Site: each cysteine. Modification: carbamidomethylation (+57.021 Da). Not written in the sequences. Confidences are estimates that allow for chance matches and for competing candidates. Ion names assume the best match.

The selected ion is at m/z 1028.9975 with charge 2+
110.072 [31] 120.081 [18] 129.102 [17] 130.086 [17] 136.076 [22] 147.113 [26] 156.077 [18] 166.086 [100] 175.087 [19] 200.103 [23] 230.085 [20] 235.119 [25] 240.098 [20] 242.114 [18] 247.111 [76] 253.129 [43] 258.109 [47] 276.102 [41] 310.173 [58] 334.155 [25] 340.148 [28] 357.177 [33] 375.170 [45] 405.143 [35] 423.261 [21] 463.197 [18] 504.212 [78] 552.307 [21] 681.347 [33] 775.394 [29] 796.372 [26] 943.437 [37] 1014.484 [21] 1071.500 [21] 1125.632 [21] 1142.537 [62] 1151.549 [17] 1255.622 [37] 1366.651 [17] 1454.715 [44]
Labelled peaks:
147.113	y1
310.173	y2
423.261	y3
552.307	y4
681.347	y5
796.372	y6
943.437	y7
1071.500	y8
1142.537	y9
1255.622	y10
1454.715	y12
247.111	b2
375.170	b3
504.212	b4
129.102	y1-H2O
130.086	y1-NH3
1366.651	y11-NH3
200.103	int AQ
240.098	int QE-H2O
258.109	int QE
276.102	int M[Oxidation]Q
357.177	int QEV
405.143	int M[Oxidation]QE
120.081	imm F
136.076	imm Y
Ranked matches: {"VM[Oxidation]QEVAQLAQFDEELYK": 0.99}
Modified residues: oxidation on M2; Molecular formula: C91H141N21O31S; Calculated monoisotopic mass: 2055.9823 Da; Intensity explained: 67%; Bonds covered: 14 of 16; Observed mass: 2055.980 Da; Termini: one end was not made by the enzyme; Residues whose order the peaks leave open: V1-M2, A6-Q7

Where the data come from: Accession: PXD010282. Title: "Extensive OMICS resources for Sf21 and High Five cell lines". The study's record names Spodoptera frugiperda and Trichoplusia ni. Conditions of this sample: strain: Sf21; material: cells; extract: tryptic peptides, high pH reversed-phase prefractionated; method: MaxQuant Andromeda peak list, HCD FTMS. Protease: trypsin. Where isotope peaks gave a fragment's charge, it was converted to its singly charged m/z.